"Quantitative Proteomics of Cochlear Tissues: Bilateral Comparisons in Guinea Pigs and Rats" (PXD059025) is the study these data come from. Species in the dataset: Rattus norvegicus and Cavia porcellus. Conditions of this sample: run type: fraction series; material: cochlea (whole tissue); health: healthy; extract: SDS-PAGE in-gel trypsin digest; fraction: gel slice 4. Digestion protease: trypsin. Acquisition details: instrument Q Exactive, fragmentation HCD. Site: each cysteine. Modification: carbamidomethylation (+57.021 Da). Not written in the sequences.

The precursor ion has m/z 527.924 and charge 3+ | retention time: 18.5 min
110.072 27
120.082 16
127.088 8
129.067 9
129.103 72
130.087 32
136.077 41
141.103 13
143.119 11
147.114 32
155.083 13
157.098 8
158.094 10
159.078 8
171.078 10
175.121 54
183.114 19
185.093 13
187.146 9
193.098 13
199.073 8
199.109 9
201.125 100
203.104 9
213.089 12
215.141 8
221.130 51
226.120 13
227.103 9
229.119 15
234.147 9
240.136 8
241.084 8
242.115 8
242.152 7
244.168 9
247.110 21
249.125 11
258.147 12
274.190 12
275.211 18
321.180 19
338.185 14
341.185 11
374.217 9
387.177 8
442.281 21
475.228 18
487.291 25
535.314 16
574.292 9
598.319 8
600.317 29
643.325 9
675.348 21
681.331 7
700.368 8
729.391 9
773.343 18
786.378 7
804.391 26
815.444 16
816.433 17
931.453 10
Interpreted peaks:
- 147.11: y1
- 275.21: y2
- 487.29: y4
- 729.39: y6
- 816.43: y7
- 931.45: y8
- 229.12: b2
- 129.10: y1-H2O
- 130.09: y1-NH3
- 598.32: y5-NH3
- 201.13: a2
- 341.19: int(PDK)
- 136.08: imm Y
ID: DLTTGYDSNQPDKK
Confidence: 0.99
Modified residues: none; Molecular formula: C66H104N18O27; Intensity explained: 35%; Cleavages seen: 7 of 13; Protein: Phosphoglucomutase 2 (Pgm2, F7FLB2); Location: 551-564; Organism: Rattus norvegicus